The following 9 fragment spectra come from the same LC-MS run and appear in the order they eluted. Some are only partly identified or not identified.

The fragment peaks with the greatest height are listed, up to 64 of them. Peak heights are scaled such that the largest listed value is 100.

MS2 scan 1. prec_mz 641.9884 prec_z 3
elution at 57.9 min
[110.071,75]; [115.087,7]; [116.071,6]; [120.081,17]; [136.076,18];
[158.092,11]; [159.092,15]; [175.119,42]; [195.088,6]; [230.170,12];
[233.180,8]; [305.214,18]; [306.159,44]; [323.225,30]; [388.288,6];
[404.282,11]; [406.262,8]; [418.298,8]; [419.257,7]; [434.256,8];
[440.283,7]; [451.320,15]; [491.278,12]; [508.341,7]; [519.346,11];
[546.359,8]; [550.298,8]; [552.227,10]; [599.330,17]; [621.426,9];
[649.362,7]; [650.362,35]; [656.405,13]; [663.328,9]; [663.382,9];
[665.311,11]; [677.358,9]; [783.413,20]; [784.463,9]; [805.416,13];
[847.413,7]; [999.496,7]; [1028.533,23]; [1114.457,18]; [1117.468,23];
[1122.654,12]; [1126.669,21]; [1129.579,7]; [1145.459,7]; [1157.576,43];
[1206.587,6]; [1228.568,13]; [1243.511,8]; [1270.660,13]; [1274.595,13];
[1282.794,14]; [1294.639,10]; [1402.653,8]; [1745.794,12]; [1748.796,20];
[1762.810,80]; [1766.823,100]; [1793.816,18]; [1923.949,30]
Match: (tmtpro)-VYEGGNNVDQFVTR with a sodium ion in place of a proton (+21.982 Da); the site is not settled
Est. probability: 40%
Could also be: none
Labelled peaks: 120.081 = imm. F, 136.076 = imm. Y, 158.092 = y1-NH3, 175.119 = y1, 305.214 = tag ion, 404.282 = b1, 650.362 = y5, 1206.587 = y11, 1274.595 = b9, 1402.653 = b10, 1923.949 = precursor

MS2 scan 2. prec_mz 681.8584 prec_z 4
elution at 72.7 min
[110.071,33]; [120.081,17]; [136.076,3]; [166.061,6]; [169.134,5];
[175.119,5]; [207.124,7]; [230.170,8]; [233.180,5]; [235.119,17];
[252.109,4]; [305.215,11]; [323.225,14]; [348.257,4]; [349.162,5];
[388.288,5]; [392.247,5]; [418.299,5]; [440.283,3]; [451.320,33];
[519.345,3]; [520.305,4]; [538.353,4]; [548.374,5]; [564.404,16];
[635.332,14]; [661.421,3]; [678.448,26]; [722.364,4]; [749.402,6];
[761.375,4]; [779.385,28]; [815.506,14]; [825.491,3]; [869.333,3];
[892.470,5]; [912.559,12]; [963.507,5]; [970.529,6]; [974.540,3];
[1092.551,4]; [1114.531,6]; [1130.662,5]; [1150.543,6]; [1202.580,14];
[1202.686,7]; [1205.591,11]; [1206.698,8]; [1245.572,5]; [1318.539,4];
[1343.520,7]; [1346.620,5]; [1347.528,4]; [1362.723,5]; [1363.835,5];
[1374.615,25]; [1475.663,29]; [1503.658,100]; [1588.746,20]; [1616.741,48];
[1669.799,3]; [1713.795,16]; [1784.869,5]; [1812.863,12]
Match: (tmtpro)-SQDSGIAEMEELPVPHNIK(tmtpro) and a sodium ion in place of a proton (+21.982 Da), position not fixed by the fragments
Est. probability: 90%
Could also be: none
Labelled peaks: 110.071 = imm. H, 207.124 = internal-PH-CO, 235.119 = internal-PH, 252.109 = internal-HN, 305.215 = tag ion, 349.162 = internal-PHN, 392.247 = b1, 451.320 = y1, 520.305 = b2, 564.404 = y2, 635.332 = b3, 661.421 = y3-NH3, 678.448 = y3, 722.364 = b4, 761.375 = b5-H2O, 779.385 = b5, 815.506 = y4, 892.470 = b6, 912.559 = y5, 963.507 = b7, 1114.531 = b8, 1245.572 = b9, 1346.620 = a10, 1374.615 = b10, 1475.663 = a11, 1503.658 = b11, 1588.746 = a12, 1616.741 = b12, 1713.795 = b13, 1784.869 = a14, 1812.863 = b14

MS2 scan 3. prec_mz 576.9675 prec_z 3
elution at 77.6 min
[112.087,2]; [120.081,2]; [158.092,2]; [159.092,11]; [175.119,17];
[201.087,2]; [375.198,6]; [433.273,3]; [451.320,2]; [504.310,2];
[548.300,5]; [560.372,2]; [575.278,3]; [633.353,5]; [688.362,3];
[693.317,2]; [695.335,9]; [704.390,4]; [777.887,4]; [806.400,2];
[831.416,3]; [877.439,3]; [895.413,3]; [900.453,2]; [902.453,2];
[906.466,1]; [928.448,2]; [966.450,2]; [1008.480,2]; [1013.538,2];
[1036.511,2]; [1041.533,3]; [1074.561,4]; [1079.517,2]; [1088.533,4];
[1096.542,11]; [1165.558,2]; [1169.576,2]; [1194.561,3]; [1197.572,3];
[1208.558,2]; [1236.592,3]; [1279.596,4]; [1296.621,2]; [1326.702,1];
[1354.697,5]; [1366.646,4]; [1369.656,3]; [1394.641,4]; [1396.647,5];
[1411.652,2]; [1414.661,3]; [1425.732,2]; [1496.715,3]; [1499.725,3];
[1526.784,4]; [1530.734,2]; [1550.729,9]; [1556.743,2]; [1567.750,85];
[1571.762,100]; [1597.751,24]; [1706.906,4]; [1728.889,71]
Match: unassigned

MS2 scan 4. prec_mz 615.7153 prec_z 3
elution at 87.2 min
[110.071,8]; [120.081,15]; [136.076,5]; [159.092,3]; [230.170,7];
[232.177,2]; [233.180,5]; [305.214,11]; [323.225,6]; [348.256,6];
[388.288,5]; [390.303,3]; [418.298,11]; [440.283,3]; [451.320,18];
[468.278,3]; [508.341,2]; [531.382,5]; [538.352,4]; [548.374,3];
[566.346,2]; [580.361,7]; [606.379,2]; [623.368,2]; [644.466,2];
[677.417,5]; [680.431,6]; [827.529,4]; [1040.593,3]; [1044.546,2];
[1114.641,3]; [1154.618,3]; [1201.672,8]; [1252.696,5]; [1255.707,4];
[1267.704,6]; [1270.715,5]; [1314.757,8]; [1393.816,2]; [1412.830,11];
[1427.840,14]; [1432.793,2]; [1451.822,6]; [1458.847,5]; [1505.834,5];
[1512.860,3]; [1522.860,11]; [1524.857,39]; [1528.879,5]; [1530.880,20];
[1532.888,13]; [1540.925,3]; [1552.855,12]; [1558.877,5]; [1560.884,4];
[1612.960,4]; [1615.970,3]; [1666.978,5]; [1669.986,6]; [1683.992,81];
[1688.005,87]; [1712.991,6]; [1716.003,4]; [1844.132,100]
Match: (tmtpro)-IIISSAELLQK(tmtpro), carrying a sodium ion in place of a proton (+21.982 Da) at an undetermined site
Est. probability: 40%
Could also be: none
Labelled peaks: 305.214 = tag ion, 390.303 = a1, 418.298 = b1, 451.320 = y1, 531.382 = b2, 644.466 = b3, 1040.593 = b7, 1114.641 = y7, 1201.672 = y8, 1314.757 = y9, 1427.840 = y10

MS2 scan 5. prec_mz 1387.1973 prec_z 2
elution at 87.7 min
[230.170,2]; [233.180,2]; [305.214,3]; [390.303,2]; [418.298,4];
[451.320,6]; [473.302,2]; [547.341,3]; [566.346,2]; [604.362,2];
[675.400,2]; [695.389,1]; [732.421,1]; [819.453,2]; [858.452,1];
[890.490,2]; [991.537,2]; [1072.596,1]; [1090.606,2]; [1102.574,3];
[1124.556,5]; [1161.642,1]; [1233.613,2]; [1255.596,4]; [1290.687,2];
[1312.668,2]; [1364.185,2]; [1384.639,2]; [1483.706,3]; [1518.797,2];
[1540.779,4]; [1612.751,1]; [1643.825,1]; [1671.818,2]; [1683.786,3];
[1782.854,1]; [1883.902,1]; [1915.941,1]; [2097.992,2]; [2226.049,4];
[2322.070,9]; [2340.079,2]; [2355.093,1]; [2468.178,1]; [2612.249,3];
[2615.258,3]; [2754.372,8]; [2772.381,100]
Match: (tmtpro)-LEGAGSATVAEVEMPFYEDK(tmtpro) with a sodium ion in place of a proton (+21.982 Da); the site is not settled
Est. probability: 90%
Could also be: none
Taxon: Rattus norvegicus
Labelled peaks: 305.214 = tag ion, 390.303 = a1, 418.298 = b1, 451.320 = y1, 547.341 = b2, 566.346 = y2, 604.362 = b3, 675.400 = b4, 695.389 = y3, 732.421 = b5, 819.453 = b6, 858.452 = y4, 890.490 = b7, 991.537 = b8, 1072.596 = b9-H2O, 1090.606 = b9, 1102.574 = y6, 1161.642 = b10, 1233.613 = y7, 1290.687 = b11, 1384.639 = y8, 1483.706 = y9, 1540.779 = b13, 1612.751 = y10, 1643.825 = a14, 1671.818 = b14, 1683.786 = y11, 1782.854 = y12, 1883.902 = y13, 1915.941 = b16

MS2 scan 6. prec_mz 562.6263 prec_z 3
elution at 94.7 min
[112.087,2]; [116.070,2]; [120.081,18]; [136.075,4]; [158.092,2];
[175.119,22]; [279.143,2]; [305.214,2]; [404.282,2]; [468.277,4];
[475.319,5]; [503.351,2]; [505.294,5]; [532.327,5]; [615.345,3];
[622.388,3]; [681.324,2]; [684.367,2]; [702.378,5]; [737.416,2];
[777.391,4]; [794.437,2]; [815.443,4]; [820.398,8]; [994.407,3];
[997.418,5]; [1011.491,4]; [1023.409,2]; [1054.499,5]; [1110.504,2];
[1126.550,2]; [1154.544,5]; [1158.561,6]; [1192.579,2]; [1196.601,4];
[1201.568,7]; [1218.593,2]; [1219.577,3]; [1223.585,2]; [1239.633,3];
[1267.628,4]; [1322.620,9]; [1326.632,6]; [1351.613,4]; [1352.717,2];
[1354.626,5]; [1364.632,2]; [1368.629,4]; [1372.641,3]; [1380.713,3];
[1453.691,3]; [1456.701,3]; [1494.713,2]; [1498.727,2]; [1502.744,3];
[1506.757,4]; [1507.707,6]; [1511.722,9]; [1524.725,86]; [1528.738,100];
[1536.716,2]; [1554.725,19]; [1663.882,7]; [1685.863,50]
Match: (tmtpro)-YFSFPGELLMR with a sodium ion in place of a proton (+21.982 Da) (unlocalised)
Est. probability: 90%
Could also be: none
Labelled peaks: 112.087 = imm. R-NH3, 120.081 = imm. F, 136.075 = imm. Y, 158.092 = y1-NH3, 175.119 = y1, 305.214 = tag ion, 468.277 = b1, 532.327 = y4, 615.345 = b2, 684.367 = b3-H2O, 702.378 = b3, 820.398 = y7-NH3, 1054.499 = y9-NH3, 1126.550 = a7, 1154.544 = b7, 1201.568 = y10-NH3, 1218.593 = y10, 1239.633 = a8, 1267.628 = b8, 1352.717 = a9, 1380.713 = b9, 1685.863 = precursor

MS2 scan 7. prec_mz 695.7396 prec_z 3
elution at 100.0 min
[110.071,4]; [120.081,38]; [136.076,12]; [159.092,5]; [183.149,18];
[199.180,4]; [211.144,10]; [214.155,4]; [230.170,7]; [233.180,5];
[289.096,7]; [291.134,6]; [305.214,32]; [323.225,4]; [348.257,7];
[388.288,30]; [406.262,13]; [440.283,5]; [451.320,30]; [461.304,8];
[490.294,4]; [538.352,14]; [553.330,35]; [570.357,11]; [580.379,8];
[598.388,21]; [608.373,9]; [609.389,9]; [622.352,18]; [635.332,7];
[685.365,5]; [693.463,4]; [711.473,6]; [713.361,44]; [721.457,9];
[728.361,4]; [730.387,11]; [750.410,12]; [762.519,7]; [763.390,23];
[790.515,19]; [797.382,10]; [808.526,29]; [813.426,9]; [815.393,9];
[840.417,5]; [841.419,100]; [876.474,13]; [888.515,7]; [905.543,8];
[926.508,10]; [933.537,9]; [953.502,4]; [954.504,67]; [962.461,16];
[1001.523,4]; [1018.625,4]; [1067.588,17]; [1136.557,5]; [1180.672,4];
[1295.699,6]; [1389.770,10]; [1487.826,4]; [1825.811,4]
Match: (tmtpro)-TFC(cam)QLILD(-h2o)PIFK(tmtpro)
Est. probability: 80%
Could also be: none
Labelled peaks: 120.081 = imm. F, 183.149 = internal-PI-CO, 211.144 = internal-PI, 289.096 = internal-C(cam)Q, 305.214 = tag ion, 406.262 = b1, 451.320 = y1, 553.330 = b2, 580.379 = y2-H2O, 598.388 = y2, 685.365 = a3, 693.463 = y3-H2O, 711.473 = y3, 713.361 = b3, 790.515 = y4-H2O, 808.526 = y4, 813.426 = a4, 841.419 = b4, 888.515 = y5-NH3, 905.543 = y5, 926.508 = a5, 954.504 = b5, 1018.625 = y6, 1067.588 = b6, 1180.672 = b7, 1487.826 = b10

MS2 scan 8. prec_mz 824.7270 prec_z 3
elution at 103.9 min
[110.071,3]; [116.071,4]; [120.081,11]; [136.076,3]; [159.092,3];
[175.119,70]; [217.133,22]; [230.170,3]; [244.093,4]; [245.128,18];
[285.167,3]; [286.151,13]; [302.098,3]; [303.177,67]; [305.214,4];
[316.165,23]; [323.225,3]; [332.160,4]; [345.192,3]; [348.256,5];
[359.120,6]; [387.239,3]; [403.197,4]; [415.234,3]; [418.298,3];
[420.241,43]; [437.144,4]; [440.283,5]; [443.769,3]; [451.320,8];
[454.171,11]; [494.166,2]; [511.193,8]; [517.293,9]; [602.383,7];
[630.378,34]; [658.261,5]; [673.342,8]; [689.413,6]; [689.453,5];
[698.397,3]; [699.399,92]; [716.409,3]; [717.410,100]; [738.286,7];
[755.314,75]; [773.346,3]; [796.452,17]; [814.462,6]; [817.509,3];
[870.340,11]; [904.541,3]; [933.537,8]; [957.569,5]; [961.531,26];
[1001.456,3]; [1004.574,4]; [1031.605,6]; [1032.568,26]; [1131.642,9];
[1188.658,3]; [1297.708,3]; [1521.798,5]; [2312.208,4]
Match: (tmtpro)-DPLSPFAVGGEDLDPFGC(triox)QR
Est. probability: 90%
Could also be: none
Taxon: Rattus norvegicus
Labelled peaks: 120.081 = imm. F, 175.119 = y1, 217.133 = internal-PF-CO, 244.093 = internal-GGE, 245.128 = internal-PF, 285.167 = y2-H2O, 286.151 = y2-NH3, 302.098 = internal-GED, 303.177 = y2, 305.214 = tag ion, 316.165 = internal-PFA, 332.160 = internal-SPF, 359.120 = internal-GGED, 403.197 = internal-SPFA, 415.234 = internal-PFAV, 420.241 = b1, 437.144 = y3-NH3, 454.171 = y3, 494.166 = y4-NH3, 511.193 = y4, 517.293 = b2, 602.383 = a3, 630.378 = b3, 658.261 = y5, 689.413 = a4, 699.399 = b4-H2O, 717.410 = b4, 738.286 = y6-NH3, 755.314 = y6, 796.452 = b5-H2O, 814.462 = b5, 870.340 = y7, 933.537 = a6, 961.531 = b6, 1004.574 = a7, 1032.568 = b7, 1131.642 = b8, 1188.658 = b9

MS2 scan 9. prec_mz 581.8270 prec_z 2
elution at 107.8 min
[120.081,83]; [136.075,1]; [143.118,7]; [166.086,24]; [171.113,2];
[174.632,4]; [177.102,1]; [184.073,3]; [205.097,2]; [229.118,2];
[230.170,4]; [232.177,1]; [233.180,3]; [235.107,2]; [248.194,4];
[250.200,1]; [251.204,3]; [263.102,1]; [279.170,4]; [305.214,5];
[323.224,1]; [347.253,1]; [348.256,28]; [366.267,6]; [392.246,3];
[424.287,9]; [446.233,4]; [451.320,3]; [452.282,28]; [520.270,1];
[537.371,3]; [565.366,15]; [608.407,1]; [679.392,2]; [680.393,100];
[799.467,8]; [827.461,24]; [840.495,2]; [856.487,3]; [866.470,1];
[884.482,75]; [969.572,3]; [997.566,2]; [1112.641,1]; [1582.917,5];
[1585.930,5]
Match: (tmtpro)-FLDFGLF
Est. probability: 99%
Could also be: none
Taxon: Rattus norvegicus; Peptide ends: one end was not made by the enzyme
Labelled peaks: 120.081 = imm. F, 143.118 = internal-GL-CO, 166.086 = y1, 171.113 = internal-GL, 177.102 = internal-FG-CO, 205.097 = internal-FG, 229.118 = internal-LD, 235.107 = internal-DF-CO, 263.102 = internal-DF, 279.170 = y2, 305.214 = tag ion, 424.287 = a1, 452.282 = b1, 537.371 = a2, 565.366 = b2, 680.393 = b3, 799.467 = a4, 827.461 = b4, 856.487 = a5, 866.470 = b5-H2O, 884.482 = b5, 969.572 = a6, 997.566 = b6

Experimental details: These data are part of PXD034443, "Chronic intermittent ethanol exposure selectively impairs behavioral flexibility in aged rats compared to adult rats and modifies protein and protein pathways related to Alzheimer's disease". The sample was prepared from Rattus norvegicus. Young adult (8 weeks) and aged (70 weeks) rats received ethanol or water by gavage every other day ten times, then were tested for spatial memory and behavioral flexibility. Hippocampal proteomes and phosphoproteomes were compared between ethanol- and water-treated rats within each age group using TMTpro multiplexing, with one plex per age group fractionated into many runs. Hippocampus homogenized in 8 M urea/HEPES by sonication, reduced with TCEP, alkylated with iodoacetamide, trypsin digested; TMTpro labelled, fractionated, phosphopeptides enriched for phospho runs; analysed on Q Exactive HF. Conditions of this sample: material: hippocampus; time: aged (70 weeks old at start); tmt mix: ethanol gavage and water gavage rats; fraction: 18. The digest was prepared with trypsin. Spectra from Q Exactive HF.